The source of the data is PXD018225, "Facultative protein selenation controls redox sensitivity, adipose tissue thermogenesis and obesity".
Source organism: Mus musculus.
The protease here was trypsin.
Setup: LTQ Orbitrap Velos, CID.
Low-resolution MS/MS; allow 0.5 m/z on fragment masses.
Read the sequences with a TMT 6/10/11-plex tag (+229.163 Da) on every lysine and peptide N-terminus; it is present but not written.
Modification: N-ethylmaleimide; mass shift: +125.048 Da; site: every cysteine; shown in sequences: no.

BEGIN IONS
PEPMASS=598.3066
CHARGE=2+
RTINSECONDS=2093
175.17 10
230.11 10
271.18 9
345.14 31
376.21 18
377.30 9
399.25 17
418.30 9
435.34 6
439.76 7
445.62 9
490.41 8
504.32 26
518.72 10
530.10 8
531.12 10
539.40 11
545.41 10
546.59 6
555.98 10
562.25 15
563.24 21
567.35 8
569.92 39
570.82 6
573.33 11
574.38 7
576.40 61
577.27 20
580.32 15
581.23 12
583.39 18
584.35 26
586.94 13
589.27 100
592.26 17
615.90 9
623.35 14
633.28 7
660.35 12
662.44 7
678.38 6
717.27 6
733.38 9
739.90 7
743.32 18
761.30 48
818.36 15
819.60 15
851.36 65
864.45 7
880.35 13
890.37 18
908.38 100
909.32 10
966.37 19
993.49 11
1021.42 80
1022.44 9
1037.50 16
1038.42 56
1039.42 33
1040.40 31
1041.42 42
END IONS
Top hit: DCSTFLR
How sure: almost certain
Chemical formula: C49[13C]4H83N12[15N]O16S; Calculated monoisotopic mass: 1194.5906 Da; Error: +6.7 ppm; Explained intensity: 43%; Bonds covered: 6 of 6; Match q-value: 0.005; Protein's organism: Mus musculus; Measured neutral mass: 1194.599 Da; Order taken from the database: none
Identified fragments:
175.17: y1
271.18: y2-NH3
345.14: b1
435.34: y3
573.33: b2
589.27: precursor-H2O 2+
623.35: y5
660.35: b3
743.32: b4-H2O
761.30: b4
851.36: y6
880.35: a5
890.37: b5-H2O
908.38: b5
909.32: b5 M+1
993.49: a6
1021.42: b6
1022.44: b6 M+1